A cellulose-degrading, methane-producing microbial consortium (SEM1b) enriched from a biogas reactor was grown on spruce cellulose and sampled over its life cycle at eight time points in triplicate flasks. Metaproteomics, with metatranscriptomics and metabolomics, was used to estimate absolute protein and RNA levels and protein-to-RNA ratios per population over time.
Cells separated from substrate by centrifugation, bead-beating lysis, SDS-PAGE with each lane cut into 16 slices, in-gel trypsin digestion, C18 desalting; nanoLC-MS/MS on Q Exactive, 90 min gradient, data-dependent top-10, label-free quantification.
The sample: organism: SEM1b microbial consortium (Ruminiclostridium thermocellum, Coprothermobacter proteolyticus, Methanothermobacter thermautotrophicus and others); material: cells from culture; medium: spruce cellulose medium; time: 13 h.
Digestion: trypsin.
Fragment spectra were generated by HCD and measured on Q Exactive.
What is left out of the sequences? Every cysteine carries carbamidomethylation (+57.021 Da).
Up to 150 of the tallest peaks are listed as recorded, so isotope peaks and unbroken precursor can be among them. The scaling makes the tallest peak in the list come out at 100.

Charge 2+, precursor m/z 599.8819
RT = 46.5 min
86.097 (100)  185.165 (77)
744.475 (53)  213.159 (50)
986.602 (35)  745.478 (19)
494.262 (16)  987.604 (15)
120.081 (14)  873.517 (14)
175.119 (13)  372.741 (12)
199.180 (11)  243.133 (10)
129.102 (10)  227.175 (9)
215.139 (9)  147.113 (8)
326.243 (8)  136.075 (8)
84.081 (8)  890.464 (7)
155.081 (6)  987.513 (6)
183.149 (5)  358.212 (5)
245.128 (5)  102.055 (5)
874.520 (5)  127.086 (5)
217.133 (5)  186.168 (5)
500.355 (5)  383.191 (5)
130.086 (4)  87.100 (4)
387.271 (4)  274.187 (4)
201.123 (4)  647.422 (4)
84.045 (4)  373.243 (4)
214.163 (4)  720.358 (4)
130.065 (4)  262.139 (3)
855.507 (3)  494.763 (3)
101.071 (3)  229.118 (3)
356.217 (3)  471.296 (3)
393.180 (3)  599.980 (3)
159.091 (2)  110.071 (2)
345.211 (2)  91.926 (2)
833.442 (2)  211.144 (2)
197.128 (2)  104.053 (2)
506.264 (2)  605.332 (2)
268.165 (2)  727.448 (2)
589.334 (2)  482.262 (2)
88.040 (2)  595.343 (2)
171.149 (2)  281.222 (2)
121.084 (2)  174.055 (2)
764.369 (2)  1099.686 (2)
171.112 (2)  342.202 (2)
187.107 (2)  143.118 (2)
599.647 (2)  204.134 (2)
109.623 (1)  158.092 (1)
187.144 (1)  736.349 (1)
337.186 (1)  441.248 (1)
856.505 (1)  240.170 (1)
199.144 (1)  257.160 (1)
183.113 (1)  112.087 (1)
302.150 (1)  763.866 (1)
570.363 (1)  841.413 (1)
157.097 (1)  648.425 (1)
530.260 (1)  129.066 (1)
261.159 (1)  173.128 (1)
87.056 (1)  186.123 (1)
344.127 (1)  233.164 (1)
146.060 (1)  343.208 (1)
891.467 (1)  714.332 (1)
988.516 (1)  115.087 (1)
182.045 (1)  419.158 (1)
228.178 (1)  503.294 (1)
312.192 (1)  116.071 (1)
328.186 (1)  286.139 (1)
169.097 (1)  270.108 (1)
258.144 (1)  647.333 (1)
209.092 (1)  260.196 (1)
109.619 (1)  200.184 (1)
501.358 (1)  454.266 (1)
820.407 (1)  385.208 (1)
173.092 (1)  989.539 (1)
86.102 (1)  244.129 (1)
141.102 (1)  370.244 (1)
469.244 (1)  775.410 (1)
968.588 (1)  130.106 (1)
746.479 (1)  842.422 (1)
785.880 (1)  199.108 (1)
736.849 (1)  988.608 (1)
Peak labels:
175.119	y1 +R
274.187	y2 +V
387.271	y3 +I
500.355	y4 +L
647.422	y5 +F
744.475	y6 +P
372.741	y6++
873.517	y7 +E
986.602	y8 +L
1099.686	y9 +I
213.159	b2 +VI
326.243	b3 +L
158.092	y1-NH3
257.160	y2-NH3
370.244	y3-NH3
727.448	y6-NH3
855.507	y7-H2O
968.588	y8-H2O
185.165	a2
199.180	int IL-CO
215.139	int LE-CO
217.133	int PF-CO
227.175	int IL
233.164	int FL-CO
243.133	int LE
245.128	int PF
261.159	int FL
356.217	int ILE
358.212	int PFL
471.296	int PFLI
570.363	int PFLIV
84.045	E-H2O immonium
86.097	L/I immonium
102.055	E immonium
112.087	R-NH3 immonium
120.081	F immonium
87.100	L/I immonium 13C
121.084	F immonium 13C
186.168	a2 13C
200.184	int IL-CO 13C
214.163	b2 13C
228.178	int IL 13C
373.243	y6++ 13C
501.358	y4 13C
648.425	y5 13C
745.478	y6 13C
746.479	y6 13C2
856.505	y7-H2O 13C
874.520	y7 13C
987.604	y8 13C
988.608	y8 13C2
Candidate: VILEPFLIVR
Chance of being right: 99%
Runners-up: nothing close
Formula: C59H99N13O13
Protein: HTH-type transcriptional regulator DegA (degA, L7VR20)
Protein's organism: Thermoclostridium stercorarium
Probably co-isolated: VLPGIDVLMDK (2+, m/z 600.34): y1 147.113, y2 262.139, y3 393.180, y4 506.264, b6 595.343, y5 605.332, y6 720.358, y7 833.442, y8 890.464, y9 987.513